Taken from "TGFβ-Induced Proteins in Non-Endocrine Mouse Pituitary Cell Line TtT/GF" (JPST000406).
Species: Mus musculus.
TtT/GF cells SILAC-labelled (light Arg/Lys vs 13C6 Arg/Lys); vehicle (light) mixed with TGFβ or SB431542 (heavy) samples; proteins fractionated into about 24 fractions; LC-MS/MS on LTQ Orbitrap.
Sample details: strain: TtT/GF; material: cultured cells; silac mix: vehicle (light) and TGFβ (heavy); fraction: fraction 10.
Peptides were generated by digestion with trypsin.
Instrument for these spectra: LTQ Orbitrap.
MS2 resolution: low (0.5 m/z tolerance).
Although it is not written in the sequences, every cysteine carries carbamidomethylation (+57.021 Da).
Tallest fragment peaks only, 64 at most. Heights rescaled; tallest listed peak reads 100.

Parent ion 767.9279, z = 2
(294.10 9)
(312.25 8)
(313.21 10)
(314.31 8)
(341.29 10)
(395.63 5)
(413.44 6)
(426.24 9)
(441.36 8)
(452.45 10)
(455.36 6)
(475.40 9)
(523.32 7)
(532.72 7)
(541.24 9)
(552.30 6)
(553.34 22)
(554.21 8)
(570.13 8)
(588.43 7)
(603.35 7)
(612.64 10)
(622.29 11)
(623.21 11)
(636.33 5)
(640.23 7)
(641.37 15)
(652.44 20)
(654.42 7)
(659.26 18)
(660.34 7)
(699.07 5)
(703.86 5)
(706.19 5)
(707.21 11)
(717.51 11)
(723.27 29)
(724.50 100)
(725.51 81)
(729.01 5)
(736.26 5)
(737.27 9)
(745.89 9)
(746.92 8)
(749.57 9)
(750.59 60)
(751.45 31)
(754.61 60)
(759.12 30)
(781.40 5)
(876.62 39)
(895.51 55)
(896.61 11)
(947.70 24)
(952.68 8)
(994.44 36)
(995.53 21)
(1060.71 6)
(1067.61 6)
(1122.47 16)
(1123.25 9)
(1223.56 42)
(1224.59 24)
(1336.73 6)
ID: TPITQVNEVTGTLR[Label:13C(6)]
Confidence: 99%
Monoisotopic mass: 1533.8458 Da
Error: -3.0 ppm
Share of listed intensity explained: 41%
Backbone bonds with an ion: 9 of 13
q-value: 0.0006
Organism: Mus musculus
Residues the ladder does not order: P2-I3, G11-R14
Interpreted peaks:
294.10 → y2 or b3-H2O
312.25 → b3
413.44 → b4
452.45 → y4
523.32 → b5-H2O
541.24 → b5
553.34 → y5
554.21 → y5 isotope
603.35 → y11-H2O++
612.64 → y11++
622.29 → b6-H2O
640.23 → b6
652.44 → y6
717.51 → y13++
736.26 → b7-H2O
737.27 → b7-NH3
754.61 → b7
759.12 → precursor-H2O++
781.40 → y7
895.51 → y8
896.61 → y8 isotope
994.44 → y9
995.53 → y9 isotope
1122.47 → y10 or b11-H2O
1223.56 → y11